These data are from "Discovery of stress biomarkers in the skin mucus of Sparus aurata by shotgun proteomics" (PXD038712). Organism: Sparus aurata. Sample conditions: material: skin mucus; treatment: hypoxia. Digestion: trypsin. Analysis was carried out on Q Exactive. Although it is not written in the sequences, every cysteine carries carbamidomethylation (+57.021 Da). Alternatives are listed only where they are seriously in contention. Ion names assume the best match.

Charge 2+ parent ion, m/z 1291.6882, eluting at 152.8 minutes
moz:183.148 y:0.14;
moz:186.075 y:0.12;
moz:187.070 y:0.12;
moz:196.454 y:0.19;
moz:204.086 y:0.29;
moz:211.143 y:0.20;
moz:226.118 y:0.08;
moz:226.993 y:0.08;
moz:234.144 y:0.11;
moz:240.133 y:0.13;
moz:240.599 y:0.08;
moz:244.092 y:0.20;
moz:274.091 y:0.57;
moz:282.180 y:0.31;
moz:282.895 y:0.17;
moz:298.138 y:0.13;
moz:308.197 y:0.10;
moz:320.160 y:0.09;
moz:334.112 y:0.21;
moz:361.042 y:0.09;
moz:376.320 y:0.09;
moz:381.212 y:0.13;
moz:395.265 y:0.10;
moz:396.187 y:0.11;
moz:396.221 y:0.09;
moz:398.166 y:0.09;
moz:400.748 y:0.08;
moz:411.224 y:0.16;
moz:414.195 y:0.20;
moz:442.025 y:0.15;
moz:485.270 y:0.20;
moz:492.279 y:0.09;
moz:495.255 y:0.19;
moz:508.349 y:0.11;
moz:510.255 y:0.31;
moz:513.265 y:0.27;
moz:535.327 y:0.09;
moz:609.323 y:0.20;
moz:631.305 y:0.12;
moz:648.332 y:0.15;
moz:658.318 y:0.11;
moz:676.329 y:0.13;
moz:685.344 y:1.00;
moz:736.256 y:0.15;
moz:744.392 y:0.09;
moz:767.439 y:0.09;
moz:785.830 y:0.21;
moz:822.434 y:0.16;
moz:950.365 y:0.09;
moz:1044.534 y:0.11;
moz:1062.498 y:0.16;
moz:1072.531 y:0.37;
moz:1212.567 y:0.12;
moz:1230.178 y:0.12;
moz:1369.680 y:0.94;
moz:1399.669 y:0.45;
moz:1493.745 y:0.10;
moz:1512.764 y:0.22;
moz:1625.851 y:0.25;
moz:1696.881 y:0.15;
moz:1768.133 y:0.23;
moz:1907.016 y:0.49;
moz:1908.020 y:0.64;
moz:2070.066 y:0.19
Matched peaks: 234.144: y2, 381.212: y3, 510.255: y4, 609.323: y5, 822.434: y7, 1072.531: y9, 1399.669: y12, 1512.764: y13, 1625.851: y14, 1696.881: y15, 1907.016: y17, 2070.066: y18, 187.070: b2, 244.092: b3, 414.195: b5, 513.265: b6, 676.329: b7, 396.187: b5-18, 495.255: b6-18, 658.318: b7-18, 485.270: a6, 648.332: a7, 282.180: internal-PLA, 320.160: internal-GVY, 395.265: internal-PLAL, 508.349: internal-PLALL, 1908.020: y17 isotope
Suggested sequence: DAGLGVYPLALLNNVSYNVVEFSK, probable, 90%
Chemical formula: C119H184N28O36; Share of listed intensity explained: 46%; Bonds covered: 15 of 23; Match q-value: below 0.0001; Protein's organism: Sparus aurata; Residues whose order the peaks leave open: D1-A2, L4-G5, P8-L9, N13-V15, S16-Y17, N18-V19, S23-K24